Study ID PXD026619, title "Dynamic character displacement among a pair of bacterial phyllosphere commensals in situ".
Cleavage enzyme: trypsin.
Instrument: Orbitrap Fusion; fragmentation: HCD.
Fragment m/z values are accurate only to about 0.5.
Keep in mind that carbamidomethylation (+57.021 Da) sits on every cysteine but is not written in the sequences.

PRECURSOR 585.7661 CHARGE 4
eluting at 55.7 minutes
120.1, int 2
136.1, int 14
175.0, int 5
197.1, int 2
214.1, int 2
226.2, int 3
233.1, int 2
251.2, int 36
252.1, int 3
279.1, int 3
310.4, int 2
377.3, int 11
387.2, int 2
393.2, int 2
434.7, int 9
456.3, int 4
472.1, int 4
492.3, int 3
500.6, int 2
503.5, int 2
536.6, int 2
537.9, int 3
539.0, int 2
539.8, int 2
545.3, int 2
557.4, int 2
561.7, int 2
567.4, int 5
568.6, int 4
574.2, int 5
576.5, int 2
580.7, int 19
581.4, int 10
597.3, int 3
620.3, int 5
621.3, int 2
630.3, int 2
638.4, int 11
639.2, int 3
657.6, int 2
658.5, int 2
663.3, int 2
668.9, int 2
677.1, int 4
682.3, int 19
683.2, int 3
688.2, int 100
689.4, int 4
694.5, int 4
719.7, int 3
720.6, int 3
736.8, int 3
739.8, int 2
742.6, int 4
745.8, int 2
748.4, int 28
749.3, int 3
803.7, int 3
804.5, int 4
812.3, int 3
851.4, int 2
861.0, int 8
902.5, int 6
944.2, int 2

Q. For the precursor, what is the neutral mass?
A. 2339.035 Da, obtained as 4 × (m/z − 1.00728).

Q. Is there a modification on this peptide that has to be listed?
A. Nope.

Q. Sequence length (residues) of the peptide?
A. The peptide has 19 residues.

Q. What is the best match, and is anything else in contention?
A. DYGRQPQGYDYEDRGFFAR, 99%

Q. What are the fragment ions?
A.
  688.2 y(17)^3+
  251.2 a(2)
  748.4 y(12)^2+
  580.7 y(9)^2+
  682.3 y(17)-H2O^3+ or y(17)-NH3^3+
  136.1 imm. Y
  638.4 y(10)^2+
  377.3 y(6)^2+
  434.7 y(7)^2+
  861.0 y(14)^2+
  902.5 b(8)
  620.3 b(5)
  175.0 y(1)
  279.1 b(2)
  597.3 y(5)
  812.3 y(13)^2+
  492.3 b(4)
  120.1 imm. F
  393.2 y(3)
  621.3 b(5) 13C

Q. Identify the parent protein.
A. DUF2171 domain-containing protein (N4G62_07690, A0ABU5LPN5, Sphingomonas sanguinis), residues 180 to 198; it is shared, with other genes numbering 4.

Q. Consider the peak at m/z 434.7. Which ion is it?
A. That's y(7)^2+ at m/z 434.7, in other words the last 7 residues (DRGFFAR), charge 2+.

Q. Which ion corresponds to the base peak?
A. The m/z 688.2 peak is y(17)^3+, meaning the last 17 residues (GRQPQGYDYEDRGFFAR), charge 3+.

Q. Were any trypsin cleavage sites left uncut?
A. No cut occurred after R4 and R14, so the count is 2.